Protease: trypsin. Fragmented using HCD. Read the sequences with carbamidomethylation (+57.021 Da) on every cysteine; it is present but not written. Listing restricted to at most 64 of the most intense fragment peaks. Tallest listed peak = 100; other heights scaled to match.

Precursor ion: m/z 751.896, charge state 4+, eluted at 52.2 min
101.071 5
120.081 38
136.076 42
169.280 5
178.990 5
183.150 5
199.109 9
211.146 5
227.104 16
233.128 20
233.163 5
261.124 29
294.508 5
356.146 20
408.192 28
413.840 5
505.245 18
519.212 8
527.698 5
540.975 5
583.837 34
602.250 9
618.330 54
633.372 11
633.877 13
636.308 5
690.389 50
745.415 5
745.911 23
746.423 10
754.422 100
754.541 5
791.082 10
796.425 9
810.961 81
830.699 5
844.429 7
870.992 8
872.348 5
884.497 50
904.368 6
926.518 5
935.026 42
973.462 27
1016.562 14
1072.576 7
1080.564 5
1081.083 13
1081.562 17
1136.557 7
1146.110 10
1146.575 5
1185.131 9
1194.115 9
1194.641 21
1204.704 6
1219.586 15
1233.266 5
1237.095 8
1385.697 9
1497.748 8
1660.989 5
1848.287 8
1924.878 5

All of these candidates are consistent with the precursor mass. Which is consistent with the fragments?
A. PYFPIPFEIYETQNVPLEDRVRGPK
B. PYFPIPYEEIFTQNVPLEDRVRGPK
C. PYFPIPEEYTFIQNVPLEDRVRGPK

Answer C: PYFPIPEEYTFIQNVPLEDRVRGPK. Per candidate, the matched b and y ions number 11 for A, 12 for B and 19 for C.

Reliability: confident, 99%
Fragment ions: 754.42 [y13++] | 810.96 [y14++] | 618.33 [b5] | 884.50 [y15++] | 690.39 [y12++] | 935.03 [y16++] | 136.08 [imm Y] | 120.08 [imm F] | 583.84 [y10++] | 261.12 [b2] | 408.19 [b3] | 973.46 [b8] | 745.91 [y13-NH3++] | 233.13 [a2] | 356.15 [PEE internal] | 505.25 [b4] | 227.10 [PE internal] | 1219.59 [b10-H2O] | 1016.56 [y17++] | 633.88 [y11++ 13C] | 1081.08 [y18++] | 633.37 [y11++] | 1185.13 [y20-H2O++] | 796.43 [y20+++] | 1194.12 [y20++] | 199.11 [PE-CO internal] | 1497.75 [b12] | 519.21 [PEEY internal] | 1072.58 [y18-NH3++] | 844.43 [b7] | 183.15 [PI-CO internal] | 101.07 [imm Q] | 745.42 [y13-H2O++] | 540.98 [y14+++] | 926.52 [y16-NH3++] | 211.15 [PI internal]